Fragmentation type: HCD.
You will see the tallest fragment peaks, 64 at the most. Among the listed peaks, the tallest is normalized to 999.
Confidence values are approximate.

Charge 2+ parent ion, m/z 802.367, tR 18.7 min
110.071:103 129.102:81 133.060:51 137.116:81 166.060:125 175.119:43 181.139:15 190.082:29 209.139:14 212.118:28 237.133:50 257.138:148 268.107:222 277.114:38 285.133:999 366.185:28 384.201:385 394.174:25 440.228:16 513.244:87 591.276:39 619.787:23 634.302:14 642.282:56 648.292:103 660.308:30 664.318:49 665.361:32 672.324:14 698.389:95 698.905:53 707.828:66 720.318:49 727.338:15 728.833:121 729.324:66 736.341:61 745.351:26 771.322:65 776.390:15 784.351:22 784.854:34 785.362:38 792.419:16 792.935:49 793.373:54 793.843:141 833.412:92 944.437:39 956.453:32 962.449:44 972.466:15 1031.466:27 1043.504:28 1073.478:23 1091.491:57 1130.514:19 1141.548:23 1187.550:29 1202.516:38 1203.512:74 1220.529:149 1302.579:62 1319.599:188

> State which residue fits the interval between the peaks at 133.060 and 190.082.
They sit 57.022 apart, and that matches glycine (G) (residue mass 57.021).

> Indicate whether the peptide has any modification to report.
No, none to report.

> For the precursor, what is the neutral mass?
Subtract 1.00728 from the m/z and multiply the result by 2: 1602.719 Da.

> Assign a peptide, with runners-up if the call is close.
FHVEEEGKGKDASGN
Probability correct: 0.99

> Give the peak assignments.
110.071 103 immonium H
129.102 81 none
133.060 51 y1
137.116 81 none
166.060 125 none
175.119 43 none
181.139 15 none
190.082 29 y2
209.139 14 int. HV-CO
212.118 28 none
237.133 50 int. HV
257.138 148 a2
268.107 222 none
277.114 38 y3
285.133 999 b2
366.185 28 none
384.201 385 b3
394.174 25 none
440.228 16 none
513.244 87 b4
591.276 39 y6
619.787 23 b11-H2O++
634.302 14 none
642.282 56 b5
648.292 103 y7
660.308 30 y13++
664.318 49 b12++
665.361 32 none
672.324 14 none
698.389 95 none
698.905 53 none
707.828 66 b13++
720.318 49 y14-NH3++
727.338 15 b14-H2O++
728.833 121 y14++
729.324 66 none
736.341 61 b14++
745.351 26 none
771.322 65 b6
776.390 15 y8
784.351 22 none
784.854 34 none
785.362 38 none
792.419 16 none
792.935 49 none
793.373 54 parent-H2O++
793.843 141 parent-NH3++
833.412 92 y9
944.437 39 y10-H2O
956.453 32 b8
962.449 44 y10
972.466 15 none
1031.466 27 none
1043.504 28 none
1073.478 23 y11-H2O
1091.491 57 y11
1130.514 19 none
1141.548 23 b10
1187.550 29 none
1202.516 38 y12-H2O
1203.512 74 y12-NH3
1220.529 149 y12
1302.579 62 y13-NH3
1319.599 188 y13

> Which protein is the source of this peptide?
Phosphoglycerate kinase 1 (PGK1, P00558), residues 124 to 138.

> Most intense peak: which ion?
Ion: b2. m/z: 285.133. Corresponds to the first 2 residues (FH), charge 1+.

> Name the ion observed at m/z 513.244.
The ion b4 gives the peak at m/z 513.244; it corresponds to the first 4 residues (FHVE), charge 1+.

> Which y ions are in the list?
y1, y2, y3, y6, y7, y8, y9, y10, y11, y12, y13 and y14.